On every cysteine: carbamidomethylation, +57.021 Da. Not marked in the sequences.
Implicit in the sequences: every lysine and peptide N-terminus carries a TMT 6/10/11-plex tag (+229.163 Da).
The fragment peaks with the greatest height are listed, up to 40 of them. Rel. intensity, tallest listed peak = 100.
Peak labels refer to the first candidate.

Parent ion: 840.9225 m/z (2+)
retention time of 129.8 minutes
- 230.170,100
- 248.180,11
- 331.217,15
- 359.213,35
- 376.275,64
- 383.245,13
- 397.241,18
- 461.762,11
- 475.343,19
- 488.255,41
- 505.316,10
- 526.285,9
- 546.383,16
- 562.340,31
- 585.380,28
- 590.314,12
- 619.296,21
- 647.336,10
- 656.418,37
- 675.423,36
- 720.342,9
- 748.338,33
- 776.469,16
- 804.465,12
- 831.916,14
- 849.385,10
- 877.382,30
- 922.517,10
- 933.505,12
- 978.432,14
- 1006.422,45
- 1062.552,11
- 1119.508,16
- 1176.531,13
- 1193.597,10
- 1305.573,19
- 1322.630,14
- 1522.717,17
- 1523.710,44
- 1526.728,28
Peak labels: intact tag = 230.170, a1 = 331.217, b1 = 359.213, y1 = 376.275, b2 = 488.255, y2 = 505.316, y3 = 562.340, b3 = 619.296, y4 = 675.423, a4 = 720.342, b4 = 748.338, y5 = 804.465, p-H2O^2 = 831.916, a5 = 849.385, b5 = 877.382, y6 = 933.505, a6 = 978.432, b6 = 1006.422, y7 = 1062.552, b7 = 1119.508, b8 = 1176.531, y8 = 1193.597, b9 = 1305.573, y9 = 1322.630
Leading candidate: EEMEEELGEK, secure
Formula: C65[13C]8H119N13[15N]2O27S
Intensity explained: 67%
Bonds covered: 9 of 9
Species: Homo sapiens
Precursor neutral mass: 1679.830 Da
Stretches of unproven order: none

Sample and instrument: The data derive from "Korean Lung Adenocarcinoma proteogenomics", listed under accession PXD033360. The sample originates from Homo sapiens. Sample conditions: material: lung tissue; clinical group: never-smoker lung adenocarcinoma without EGFR or ALK alteration; extract: tryptic peptides, high-pH reversed-phase fraction, global proteome; fraction: 21. For digestion, trypsin was used. The spectra come from Q Exactive, and fragmentation was by HCD.